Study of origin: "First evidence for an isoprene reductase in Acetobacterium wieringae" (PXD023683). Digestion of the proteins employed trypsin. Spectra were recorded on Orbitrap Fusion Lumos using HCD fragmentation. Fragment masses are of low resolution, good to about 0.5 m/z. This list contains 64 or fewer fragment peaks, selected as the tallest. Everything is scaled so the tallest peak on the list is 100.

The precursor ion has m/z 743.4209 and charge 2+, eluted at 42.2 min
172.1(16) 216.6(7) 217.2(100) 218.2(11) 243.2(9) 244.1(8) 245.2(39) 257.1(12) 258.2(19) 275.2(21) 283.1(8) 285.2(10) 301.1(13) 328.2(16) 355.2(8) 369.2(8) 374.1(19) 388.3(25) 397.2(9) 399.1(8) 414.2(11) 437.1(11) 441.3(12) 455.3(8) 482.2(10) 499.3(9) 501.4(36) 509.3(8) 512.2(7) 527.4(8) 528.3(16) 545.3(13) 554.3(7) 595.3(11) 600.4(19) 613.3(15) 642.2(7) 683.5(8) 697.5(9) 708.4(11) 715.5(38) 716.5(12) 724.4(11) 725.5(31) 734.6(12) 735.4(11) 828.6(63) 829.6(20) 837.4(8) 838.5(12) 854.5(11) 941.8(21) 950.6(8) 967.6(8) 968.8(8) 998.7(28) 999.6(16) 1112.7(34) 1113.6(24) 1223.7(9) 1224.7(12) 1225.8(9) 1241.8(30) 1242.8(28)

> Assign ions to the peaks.
y2 +QK at 275.2; y3 +I at 388.3; y4 +L at 501.4; y5 +V at 600.4; y6 +D at 715.5; y7 +L at 828.6; y9 +GL at 998.7; y10 +N at 1112.7; y11 +E at 1241.8; b2 +ML at 245.2; b3 +E at 374.1; b5 +NG at 545.3; y2-H2O at 257.1; y2-NH3 at 258.2; y6-H2O at 697.5; y11-H2O at 1223.7; y11-NH3 at 1224.7; b5-NH3 at 528.3; b9-H2O at 967.6; a2 at 217.2; prec-H2O^2 at 734.6; y6 M+1 at 716.5; y7 M+1 at 829.6; y9 M+1 at 999.6; y10 M+1 at 1113.6; y11-NH3 M+1 at 1225.8; y11 M+1 at 1242.8

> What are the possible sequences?
MLENGLLDVLIQK
ID confidence: confident, 99%
Not ruled out: none

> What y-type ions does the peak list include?
y2, y3, y4, y5, y6, y7, y9, y10 and y11.

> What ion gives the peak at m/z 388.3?
The signal at m/z 388.3 is annotated y3: the last 3 residues (IQK), charge 1+.